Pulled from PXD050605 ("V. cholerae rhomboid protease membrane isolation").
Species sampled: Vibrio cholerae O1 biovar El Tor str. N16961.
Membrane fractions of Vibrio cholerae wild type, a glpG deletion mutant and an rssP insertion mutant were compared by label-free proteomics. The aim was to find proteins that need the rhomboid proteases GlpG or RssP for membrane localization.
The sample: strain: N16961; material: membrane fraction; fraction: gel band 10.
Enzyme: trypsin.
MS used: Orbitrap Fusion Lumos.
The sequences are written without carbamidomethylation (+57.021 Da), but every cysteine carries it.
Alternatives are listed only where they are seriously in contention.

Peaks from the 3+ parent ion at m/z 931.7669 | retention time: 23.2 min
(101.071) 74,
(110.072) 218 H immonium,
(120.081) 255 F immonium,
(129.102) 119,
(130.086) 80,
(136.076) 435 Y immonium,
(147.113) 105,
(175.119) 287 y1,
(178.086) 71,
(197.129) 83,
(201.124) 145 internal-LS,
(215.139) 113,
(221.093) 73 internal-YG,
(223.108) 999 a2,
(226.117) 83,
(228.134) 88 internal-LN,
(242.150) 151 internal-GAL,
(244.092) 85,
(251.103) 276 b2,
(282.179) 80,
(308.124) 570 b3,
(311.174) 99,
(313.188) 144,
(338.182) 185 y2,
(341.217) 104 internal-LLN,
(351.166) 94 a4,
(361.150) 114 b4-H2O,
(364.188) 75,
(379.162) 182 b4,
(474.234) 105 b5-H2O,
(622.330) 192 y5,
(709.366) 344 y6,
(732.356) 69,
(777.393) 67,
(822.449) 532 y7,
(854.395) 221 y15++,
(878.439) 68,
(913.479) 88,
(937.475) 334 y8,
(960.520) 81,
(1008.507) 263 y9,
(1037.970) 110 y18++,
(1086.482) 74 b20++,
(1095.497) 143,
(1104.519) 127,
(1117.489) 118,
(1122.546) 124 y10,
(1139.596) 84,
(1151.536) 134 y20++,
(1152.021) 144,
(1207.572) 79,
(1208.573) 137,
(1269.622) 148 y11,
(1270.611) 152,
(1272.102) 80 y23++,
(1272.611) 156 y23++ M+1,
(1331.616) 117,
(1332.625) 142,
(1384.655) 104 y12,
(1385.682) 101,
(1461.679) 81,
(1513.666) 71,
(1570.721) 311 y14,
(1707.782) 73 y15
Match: SYGALLNFGYHGEDFNADLSGLNYR (confidence 0.99)
Modifications: none
Chemical formula: C126H177N33O40
Mass error: -1.5 ppm
Stretches of unproven order: S1-Y2, L6-N7, F8-Y10, G12-E13, G21-N23